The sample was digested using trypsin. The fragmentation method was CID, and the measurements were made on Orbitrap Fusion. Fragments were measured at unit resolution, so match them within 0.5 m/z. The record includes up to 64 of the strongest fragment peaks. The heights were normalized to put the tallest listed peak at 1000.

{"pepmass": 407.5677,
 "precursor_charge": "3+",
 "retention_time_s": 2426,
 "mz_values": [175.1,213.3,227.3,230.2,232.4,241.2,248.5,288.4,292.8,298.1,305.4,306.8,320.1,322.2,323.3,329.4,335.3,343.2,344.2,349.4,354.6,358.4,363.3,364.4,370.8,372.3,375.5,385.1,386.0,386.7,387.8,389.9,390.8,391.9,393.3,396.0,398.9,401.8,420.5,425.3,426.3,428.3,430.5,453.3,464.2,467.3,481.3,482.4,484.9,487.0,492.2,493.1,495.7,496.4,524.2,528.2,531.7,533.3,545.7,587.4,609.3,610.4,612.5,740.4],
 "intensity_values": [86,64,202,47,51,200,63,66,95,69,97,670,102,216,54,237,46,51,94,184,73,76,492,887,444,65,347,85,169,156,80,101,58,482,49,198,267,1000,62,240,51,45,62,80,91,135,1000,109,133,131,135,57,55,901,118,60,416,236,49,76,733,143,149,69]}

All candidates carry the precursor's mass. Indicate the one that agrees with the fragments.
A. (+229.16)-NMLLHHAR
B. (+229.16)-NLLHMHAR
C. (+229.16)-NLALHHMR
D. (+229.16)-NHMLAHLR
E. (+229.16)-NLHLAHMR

Answer: D
Compare the matched b and y ions: 3 for A, 4 for B, 5 for C, 19 for D and 6 for E.

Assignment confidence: 99%
Fragment assignments: 481.3 b2 | 401.8 precursor-H2O 3+ | 496.4 y4 | 609.3 y5 | 306.8 b3 2+ | 363.3 b4 2+ | 370.8 y6 2+ | 398.9 b5 2+ | 425.3 y3 | 241.2 b2 2+ | 612.5 b3 | 610.4 y5 13C | 467.3 b6 2+ | 524.2 b7 2+ | 482.4 b2 13C | 389.9 b5-H2O 2+ | 305.4 y5 2+ | 344.2 b1 | 464.2 b2-NH3 | 175.1 y1 | 453.3 a2 | 740.4 y6 | 288.4 y2 | 426.3 y3 13C